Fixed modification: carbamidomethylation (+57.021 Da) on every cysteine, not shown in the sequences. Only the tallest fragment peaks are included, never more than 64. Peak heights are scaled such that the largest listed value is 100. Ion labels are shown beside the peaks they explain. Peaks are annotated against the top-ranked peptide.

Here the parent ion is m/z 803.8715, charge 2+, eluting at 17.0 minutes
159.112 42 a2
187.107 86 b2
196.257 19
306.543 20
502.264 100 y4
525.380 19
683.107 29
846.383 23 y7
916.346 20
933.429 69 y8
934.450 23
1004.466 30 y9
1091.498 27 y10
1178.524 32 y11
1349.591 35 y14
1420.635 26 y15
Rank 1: SVAGGGSSASSQEPTER [99%]
Mods: none
Elemental formula: C62H103N21O29
Theoretical neutral mass: 1605.7231 Da
Mass error: +3.4 ppm
Matched intensity: 78%
Protein match: WD domain, G-beta repeat-containing protein (TGGT1_230030, S7WIQ7)

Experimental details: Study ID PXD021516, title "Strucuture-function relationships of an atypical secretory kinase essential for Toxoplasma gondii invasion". Sample: Toxoplasma gondii GT1. Toxoplasma gondii tachyzoites with the rhoptry kinase RON13 knocked down were compared with parental parasites. RON4 was immunoprecipitated and analysed by mass spectrometry to study the RON complex. The study aims to show how RON13 affects phosphorylation and invasion. Digestion of the proteins employed trypsin. The peptides were measured on Q Exactive Plus.